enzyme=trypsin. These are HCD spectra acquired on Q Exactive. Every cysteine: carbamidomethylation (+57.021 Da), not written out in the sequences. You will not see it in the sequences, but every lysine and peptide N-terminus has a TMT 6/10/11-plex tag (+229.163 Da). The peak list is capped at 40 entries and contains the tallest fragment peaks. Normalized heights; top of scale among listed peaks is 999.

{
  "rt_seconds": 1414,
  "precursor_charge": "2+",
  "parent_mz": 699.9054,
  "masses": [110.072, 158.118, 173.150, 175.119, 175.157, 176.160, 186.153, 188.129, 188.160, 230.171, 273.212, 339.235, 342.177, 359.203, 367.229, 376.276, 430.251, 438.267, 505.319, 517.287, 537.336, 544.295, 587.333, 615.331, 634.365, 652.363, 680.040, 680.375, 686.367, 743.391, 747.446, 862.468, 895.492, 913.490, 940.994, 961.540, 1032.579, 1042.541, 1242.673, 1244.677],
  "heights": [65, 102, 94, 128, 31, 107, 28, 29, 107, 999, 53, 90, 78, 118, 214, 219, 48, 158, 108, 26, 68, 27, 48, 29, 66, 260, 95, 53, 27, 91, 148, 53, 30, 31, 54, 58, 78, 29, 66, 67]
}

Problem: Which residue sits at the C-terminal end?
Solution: Lysine, symbol K.

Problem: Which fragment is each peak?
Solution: 376.276 y1 +K; 505.319 y2 +E; 634.365 y3 +E; 747.446 y4 +I; 862.468 y5 +D; 961.540 y6 +V; 1032.579 y7 +A; 367.229 b1 +H; 438.267 b2 +A; 537.336 b3 +V; 652.363 b4 +D; 339.235 a1; 110.072 imm H; 230.171 whole tag

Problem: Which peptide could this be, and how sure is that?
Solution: HAVDIEEK (99%)
Probable second peptide in the scan: AENAAGIGEPSR (2+), giving 175.119 y1; 359.203 y3; 430.251 b2; 544.295 b3; 615.331 b4; 686.367 b5; 743.391 b6; 913.490 b8; 1042.541 b9